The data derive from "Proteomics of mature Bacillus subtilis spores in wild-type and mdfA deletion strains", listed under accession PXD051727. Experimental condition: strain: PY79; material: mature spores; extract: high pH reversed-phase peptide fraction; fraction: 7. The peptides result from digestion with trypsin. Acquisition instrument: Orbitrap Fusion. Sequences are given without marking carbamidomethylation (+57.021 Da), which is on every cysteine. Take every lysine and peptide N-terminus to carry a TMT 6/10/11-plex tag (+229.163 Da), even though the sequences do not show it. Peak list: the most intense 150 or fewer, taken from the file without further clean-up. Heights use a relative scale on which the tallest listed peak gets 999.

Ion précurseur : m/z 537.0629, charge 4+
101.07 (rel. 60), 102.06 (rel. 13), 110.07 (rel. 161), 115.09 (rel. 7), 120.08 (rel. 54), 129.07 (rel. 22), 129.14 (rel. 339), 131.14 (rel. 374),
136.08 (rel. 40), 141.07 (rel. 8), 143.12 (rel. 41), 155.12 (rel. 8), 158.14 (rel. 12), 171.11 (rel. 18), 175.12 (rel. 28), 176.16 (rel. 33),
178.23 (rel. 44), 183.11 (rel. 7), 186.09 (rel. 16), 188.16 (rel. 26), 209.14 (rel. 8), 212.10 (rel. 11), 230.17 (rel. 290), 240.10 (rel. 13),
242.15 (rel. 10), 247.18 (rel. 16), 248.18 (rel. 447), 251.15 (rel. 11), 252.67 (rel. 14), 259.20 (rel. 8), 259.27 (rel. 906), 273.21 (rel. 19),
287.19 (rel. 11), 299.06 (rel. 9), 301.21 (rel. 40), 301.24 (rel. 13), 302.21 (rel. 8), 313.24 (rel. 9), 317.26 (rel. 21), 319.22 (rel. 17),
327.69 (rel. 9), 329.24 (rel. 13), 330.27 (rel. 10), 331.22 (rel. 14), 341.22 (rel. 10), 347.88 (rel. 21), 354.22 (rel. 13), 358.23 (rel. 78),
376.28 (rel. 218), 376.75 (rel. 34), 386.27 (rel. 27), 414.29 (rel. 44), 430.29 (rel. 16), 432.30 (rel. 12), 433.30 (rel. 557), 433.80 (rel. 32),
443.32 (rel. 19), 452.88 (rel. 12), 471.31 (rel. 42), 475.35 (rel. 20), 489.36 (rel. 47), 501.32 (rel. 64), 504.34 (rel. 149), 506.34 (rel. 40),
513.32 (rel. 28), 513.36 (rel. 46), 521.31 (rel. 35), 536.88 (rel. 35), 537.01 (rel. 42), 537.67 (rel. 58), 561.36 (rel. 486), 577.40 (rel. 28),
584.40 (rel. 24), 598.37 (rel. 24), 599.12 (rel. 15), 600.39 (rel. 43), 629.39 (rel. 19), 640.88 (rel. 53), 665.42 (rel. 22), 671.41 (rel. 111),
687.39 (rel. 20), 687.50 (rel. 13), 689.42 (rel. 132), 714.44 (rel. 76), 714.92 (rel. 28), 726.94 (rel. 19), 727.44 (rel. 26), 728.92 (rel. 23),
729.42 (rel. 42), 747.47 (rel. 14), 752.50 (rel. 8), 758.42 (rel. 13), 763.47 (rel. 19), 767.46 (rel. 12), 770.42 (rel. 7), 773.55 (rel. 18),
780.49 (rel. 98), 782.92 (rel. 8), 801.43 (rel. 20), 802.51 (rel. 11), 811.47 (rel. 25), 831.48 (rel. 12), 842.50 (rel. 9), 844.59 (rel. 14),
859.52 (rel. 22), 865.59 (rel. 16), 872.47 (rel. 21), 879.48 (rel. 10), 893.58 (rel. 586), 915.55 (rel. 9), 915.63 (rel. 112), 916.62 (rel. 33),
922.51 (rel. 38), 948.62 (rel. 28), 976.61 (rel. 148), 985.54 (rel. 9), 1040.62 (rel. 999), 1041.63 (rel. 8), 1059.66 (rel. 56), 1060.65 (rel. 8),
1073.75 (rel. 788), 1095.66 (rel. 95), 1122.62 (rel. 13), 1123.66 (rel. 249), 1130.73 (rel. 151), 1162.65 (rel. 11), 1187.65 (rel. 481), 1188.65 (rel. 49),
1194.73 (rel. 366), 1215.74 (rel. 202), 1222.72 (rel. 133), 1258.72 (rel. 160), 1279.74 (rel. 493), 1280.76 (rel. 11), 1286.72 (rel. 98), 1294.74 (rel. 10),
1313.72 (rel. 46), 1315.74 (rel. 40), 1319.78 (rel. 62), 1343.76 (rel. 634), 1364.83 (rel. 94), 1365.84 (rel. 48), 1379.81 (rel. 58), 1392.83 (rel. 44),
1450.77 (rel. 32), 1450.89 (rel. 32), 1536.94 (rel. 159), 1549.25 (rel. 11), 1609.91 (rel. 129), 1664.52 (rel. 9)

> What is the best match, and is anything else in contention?
RPPTVIM[+15.9949]M[+15.9949]VGLQGAGK
Posterior probability: 0.99

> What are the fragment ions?
b_7+	1040.62
b_6+	893.58
y_2+	433.30
b_10-CH4SO+	1279.74
y_4+	561.36
b_8+	1187.65
reporter ion	131.14
reporter ion	129.14
tag ion	230.17
b_8-CH4SO+	1123.66
y_1+	376.28
a_9+	1258.72
y_3+	504.34
b_7-CH4SO+	976.61
b_9-CH4SO+	1222.72
y_5+	689.42
b_9+	1286.72
b_5+	780.49
Imm-Q	101.07
b_8+ isotope	1188.65
b_11-CH4SO+	1392.83
b_1+	386.27
b_11++	728.92
y_7+	859.52
b_5-NH3+	763.47
GAG internal	186.09
a_6+	865.59
y_3++	252.67
y_6+	802.51
b_4++	341.22
y_7-NH3+	842.50
y_9-CH4SO+	1041.63
a_5+	752.50

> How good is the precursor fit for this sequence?
Compared with the calculated m/z (537.0627), the error amounts to +0.4 ppm.

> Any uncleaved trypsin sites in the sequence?
There are none.